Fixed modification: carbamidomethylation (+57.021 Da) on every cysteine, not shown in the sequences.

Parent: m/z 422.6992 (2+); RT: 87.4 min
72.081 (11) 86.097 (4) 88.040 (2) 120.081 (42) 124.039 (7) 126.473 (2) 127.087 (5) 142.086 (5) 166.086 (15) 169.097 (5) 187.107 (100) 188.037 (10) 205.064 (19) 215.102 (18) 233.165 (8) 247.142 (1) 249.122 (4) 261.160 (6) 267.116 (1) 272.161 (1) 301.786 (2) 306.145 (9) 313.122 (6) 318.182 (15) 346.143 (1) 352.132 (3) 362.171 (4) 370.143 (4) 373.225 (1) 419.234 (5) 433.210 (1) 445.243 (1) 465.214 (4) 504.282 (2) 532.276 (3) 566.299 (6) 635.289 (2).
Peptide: DVFLGM[Oxidation]F
ID confidence: 99%
Calculated monoisotopic mass: 843.3837 Da; Precursor error: +0.2 ppm; Share of listed intensity explained: 85%; Organism: Homo sapiens; Precursor neutral mass: 843.384 Da; Peptide ends: one end was not made by the enzyme; Order not fixed by the main ion series: D1-V2
Peak labels: y(1) (166.086) | y(2) (313.122) | y(3) (370.143) | b(2) (215.102) | b(3) (362.171) | b(5) (532.276) | y(2)-CH4SO (249.122) | y(3)-CH4SO (306.145) | y(3)-H2O (352.132) | y(4)-H2O (465.214) | y(5)-CH4SO (566.299) | a(1) (88.040) | a(2) (187.107) | a(5) (504.282) | internal-GM[Oxidation] (205.064) | internal-FL-CO (233.165) | internal-VF (247.142) | internal-FL (261.160) | internal-FLG (318.182) | immonium V (72.081) | immonium L/I (86.097) | immonium F (120.081)

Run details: The biological source of the sample is Sordaria macrospora. The digest was prepared with trypsin.